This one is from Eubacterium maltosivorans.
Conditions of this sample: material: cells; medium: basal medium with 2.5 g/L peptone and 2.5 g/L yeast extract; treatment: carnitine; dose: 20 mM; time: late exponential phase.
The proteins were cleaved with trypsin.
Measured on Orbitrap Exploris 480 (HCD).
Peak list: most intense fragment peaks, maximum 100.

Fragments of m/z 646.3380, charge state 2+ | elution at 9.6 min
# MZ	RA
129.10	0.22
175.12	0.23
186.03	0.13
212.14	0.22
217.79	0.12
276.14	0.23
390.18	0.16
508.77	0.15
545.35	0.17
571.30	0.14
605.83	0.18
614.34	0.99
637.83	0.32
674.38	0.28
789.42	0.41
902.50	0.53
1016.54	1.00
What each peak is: y1 (175.12), y5 (674.38), y6 (789.42), y7 (902.50), y8 (1016.54), y8^2+ (508.77), b2 (276.14), b3 (390.18), b2-CH4SO (212.14), parent-CH4SO^2+ (614.34), parent-NH3^2+ (637.83)
Best match: M[Oxidation]KNLDELKER - confident, 99%
Modifications: oxidation on M1 | Molecular formula: C53H94N16O19S | Monoisotopic mass: 1290.6602 Da | Mass error: +1.0 ppm | Backbone bonds with an ion: 5 of 9 | Protein match: YtxH domain-containing protein (CPZ25_000155, A0A4P9C3B5) | Position in protein: 1-10 | Species: Eubacterium maltosivorans | Neutral mass: 1290.661 Da